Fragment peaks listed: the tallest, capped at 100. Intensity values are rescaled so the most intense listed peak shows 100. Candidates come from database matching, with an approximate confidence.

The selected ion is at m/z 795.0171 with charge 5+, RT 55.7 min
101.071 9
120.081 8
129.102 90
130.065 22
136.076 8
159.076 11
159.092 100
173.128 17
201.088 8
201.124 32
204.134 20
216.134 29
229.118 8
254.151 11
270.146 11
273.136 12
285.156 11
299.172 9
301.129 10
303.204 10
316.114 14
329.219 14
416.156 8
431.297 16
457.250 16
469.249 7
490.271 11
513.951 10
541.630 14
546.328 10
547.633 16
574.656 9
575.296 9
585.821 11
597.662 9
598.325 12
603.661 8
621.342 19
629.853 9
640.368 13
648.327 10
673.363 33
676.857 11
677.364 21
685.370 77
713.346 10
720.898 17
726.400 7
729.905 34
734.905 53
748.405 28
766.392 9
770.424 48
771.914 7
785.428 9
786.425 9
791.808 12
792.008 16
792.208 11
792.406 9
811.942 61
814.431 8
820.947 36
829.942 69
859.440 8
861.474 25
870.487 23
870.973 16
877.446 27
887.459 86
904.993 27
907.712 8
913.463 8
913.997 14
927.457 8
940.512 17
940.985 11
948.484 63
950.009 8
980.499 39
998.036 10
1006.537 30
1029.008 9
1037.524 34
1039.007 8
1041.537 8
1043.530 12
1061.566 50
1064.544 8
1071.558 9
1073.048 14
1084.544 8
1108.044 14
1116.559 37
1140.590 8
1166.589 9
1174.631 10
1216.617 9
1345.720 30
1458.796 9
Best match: ISKPVDSSKEVAQVATVSANWDAEIGNIIAEAMDKVGK, probability 99%
Mods: none
Mass error: +3.4 ppm
Share of listed intensity explained: 82%
Backbone bonds with an ion: 28 of 37
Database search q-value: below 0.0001
Protein's organism: Akkermansia muciniphila
Precursor neutral mass: 3970.049 Da
Order taken from the database: I1-S2, P4-D6, K9-E10, A23-E24, G26-I28, G37-K38
Fragment ions:
- 101.071: immonium Q
- 129.102: y1-18
- 159.076: internal SA
- 159.092: immonium W
- 173.128: a2
- 201.088: internal AE
- 201.124: b2
- 204.134: y2
- 216.134: internal SK
- 229.118: internal EV
- 273.136: internal NW-28
- 285.156: internal IGN
- 299.172: internal VAQ
- 301.129: internal NW
- 303.204: y3
- 316.114: internal DAE
- 329.219: b3
- 416.156: internal NWD
- 431.297: y4
- 457.250: b13^3
- 490.271: b14^3
- 513.951: b15^3
- 546.328: y5
- 547.633: b16^3
- 585.821: b11^2
- 621.342: b12^2
- 640.368: b6
- 673.363: y13^2
- 676.857: b13-17^2
- 677.364: y6
- 685.370: b13^2
- 720.898: y14-18^2
- 726.400: b14-17^2
- 729.905: y14^2
- 734.905: b14^2
- 748.405: y7
- 770.424: b15^2
- 785.428: y15-18^2
- 811.942: b16-18^2
- 814.431: b8
- 820.947: b16^2
- 829.942: y16^2
- 859.440: y8-18
- 861.474: b17-18^2
- 870.487: b17^2
- 877.446: y8
- 887.459: y17^2
- 904.993: b18-18^2
- 913.997: b18^2
- 940.512: b19-18^2
- 948.484: y9
- 980.499: y18^2
- 998.036: b20-17^2
- 1006.537: b20^2
- 1029.008: y19-17^2
- 1037.524: y19^2
- 1061.566: y10
- 1071.558: b10
- 1073.048: y20^2
- 1108.044: y21-17^2
- 1116.559: y21^2
- 1216.617: y23^2
- 1345.720: y13
- 1458.796: y14

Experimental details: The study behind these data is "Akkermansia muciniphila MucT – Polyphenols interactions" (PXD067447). The sample analysed here came from Akkermansia muciniphila ATCC BAA-835. Sample details: strain: MucT (ATCC BAA-835); material: cells; medium: basal medium; treatment: vehicle control; time: 21 h. Proteolysis: trypsin. Recorded with HCD fragmentation (instrument: Orbitrap Exploris 480).